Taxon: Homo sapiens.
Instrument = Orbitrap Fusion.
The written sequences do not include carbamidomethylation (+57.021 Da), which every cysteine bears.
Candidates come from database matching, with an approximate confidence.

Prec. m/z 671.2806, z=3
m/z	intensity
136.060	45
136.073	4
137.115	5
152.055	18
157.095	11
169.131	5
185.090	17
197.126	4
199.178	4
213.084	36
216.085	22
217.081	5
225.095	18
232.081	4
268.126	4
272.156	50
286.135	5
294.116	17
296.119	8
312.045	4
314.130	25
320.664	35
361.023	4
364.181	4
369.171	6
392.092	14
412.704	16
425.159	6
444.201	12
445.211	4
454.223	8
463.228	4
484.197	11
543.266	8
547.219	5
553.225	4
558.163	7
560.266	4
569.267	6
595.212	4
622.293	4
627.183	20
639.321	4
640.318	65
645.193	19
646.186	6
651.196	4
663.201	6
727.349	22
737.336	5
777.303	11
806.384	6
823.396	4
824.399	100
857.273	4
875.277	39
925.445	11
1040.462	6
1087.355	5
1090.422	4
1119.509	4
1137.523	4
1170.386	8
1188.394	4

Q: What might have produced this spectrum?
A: SHS(+79.97)PSSPDPDTPSPVGDSR(+10.01), probability 98%

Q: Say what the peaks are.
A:
- 824.399: y8
- 640.318: y6
- 272.156: y2
- 875.277: b8
- 213.084: internal PD
- 320.664: y6++
- 314.130: internal PDT
- 727.349: y7
- 645.193: b6-H2O
- 225.095: b2
- 185.090: y3-H2O++
- 294.116: b3-H3PO4
- 412.704: y8++
- 392.092: b3
- 444.201: y4
- 484.197: internal PSSPD
- 157.095: internal VG
- 777.303: b8-H3PO4
- 925.445: y9
- 1170.386: b11-H2O
- 543.266: y5
- 296.119: internal PDT-H2O
- 454.223: y9-H2O++
- 558.163: b5-H2O
- 569.267: y11++
- 1040.462: y10
- 369.171: y3-H2O
- 425.159: internal PDPD
- 806.384: y8-H2O
- 646.186: b6-H2O 13C
- 663.201: b6
- 217.081: internal DT
- 1087.355: b10
- 286.135: internal TPS
- 169.131: internal PV-CO
- 1137.523: y11
- 560.266: y11-H2O++
- 857.273: b8-H2O
- 1119.509: y11-H2O
- 463.228: y9++
- 364.181: y7++
- 445.211: y4 13C
- 1090.422: b11-H3PO4
- 1188.394: b11
- 197.126: internal PV
- 268.126: internal TPS-H2O

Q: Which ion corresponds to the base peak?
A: The m/z 824.399 peak is y8, meaning the last 8 residues (PSPVGDSR), charge 1+.

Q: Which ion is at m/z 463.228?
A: The peak at m/z 463.228 belongs to y9++, i.e. the last 9 residues (TPSPVGDSR), charge 2+.

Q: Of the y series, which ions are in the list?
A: y2, y4, y5, y6, y7, y8, y9, y10 and y11.

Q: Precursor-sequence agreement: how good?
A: theoretical_mz=671.2805; error=+0.2 ppm.